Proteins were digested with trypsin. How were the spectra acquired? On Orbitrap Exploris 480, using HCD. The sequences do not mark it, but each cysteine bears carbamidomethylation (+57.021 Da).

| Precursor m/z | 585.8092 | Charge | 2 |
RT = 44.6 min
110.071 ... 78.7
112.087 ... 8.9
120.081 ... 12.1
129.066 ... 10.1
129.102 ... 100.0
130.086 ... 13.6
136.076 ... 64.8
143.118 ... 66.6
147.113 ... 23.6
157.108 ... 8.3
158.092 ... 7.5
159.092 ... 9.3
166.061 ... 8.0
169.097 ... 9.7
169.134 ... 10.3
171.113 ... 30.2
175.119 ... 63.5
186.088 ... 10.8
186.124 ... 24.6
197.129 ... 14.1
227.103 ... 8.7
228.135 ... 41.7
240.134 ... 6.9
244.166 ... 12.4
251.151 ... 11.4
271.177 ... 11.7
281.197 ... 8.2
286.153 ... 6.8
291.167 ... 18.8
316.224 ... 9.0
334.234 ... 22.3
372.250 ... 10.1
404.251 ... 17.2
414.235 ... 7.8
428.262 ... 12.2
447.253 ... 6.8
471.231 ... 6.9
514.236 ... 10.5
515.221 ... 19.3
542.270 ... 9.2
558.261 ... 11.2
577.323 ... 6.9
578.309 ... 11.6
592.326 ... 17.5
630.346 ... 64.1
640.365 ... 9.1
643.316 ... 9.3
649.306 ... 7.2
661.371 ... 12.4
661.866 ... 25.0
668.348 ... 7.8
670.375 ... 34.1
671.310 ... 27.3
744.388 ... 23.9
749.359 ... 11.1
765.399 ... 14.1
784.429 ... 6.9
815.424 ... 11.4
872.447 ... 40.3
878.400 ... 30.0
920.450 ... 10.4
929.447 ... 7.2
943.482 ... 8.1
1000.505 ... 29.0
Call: GLGAGANPEIGSK
Confidence in the match: 99%
Modified residues: none
Chemical formula: C49H83N15O18
Precursor mass error: -0.2 ppm
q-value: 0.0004
Precursor neutral mass: 1169.604 Da
Fragment annotation: y1-H2O (129.102) | y1-NH3 (130.086) | a2 (143.118) | y1 (147.113) | b2 (171.113) | internal-GAG (186.088) | b3 (228.135) | y3 (291.167) | y4 (404.251) | y6 (630.346) | y7 (744.388) | b9-H2O (749.359) | y8 (815.424) | y9 (872.447) | b11-NH3 (920.450) | y10 (943.482) | y11 (1000.505)